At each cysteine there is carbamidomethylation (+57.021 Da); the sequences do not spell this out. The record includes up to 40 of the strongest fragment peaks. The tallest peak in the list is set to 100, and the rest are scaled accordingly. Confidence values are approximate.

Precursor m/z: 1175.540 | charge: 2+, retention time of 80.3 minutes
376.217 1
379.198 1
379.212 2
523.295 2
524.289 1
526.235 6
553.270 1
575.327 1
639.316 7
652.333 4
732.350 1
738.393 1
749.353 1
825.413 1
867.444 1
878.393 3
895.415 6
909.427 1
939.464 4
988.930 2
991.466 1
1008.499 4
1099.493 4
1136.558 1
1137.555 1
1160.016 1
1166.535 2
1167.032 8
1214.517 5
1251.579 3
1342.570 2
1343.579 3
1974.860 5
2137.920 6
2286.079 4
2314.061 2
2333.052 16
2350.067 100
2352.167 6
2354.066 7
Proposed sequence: VLYFENELQDCNSVLM[Oxidation]MTK
Reliability: 90%
Next best: VLYFENELQDCNSVLMM[Oxidation]TK, 10%
PTMs: oxidation on M16 | Elemental formula: C101H160N24O34S3 | Share of listed intensity explained: 79% | Bond coverage: 14 of 18 | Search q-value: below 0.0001 | Measured neutral mass: 2349.065 Da
Explained peaks for the first candidate: {"b3": 376.217, "y3": 379.198, "b4": 523.295, "y4": 526.235, "y5": 639.316, "b5": 652.333, "y6": 738.393, "b6-NH3": 749.353, "y7": 825.413, "b7-NH3": 878.393, "b7": 895.415, "y8": 939.464, "b8-NH3": 991.466, "b8": 1008.499, "y9": 1099.493, "b9": 1136.558, "b9 13C": 1137.555, "parent-H2O++": 1166.535, "parent-NH3++": 1167.032, "y10": 1214.517, "b10": 1251.579, "y11": 1342.570, "y11 13C": 1343.579, "y16": 1974.860, "y17": 2137.920, "parent": 2350.067}

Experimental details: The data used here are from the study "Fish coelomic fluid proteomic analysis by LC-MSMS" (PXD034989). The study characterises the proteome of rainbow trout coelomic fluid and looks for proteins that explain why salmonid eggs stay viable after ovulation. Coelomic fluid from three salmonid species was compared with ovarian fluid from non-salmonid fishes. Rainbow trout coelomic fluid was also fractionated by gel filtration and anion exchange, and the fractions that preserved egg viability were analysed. The enzyme used for digestion was trypsin. The mass spectrometer was timsTOF Pro.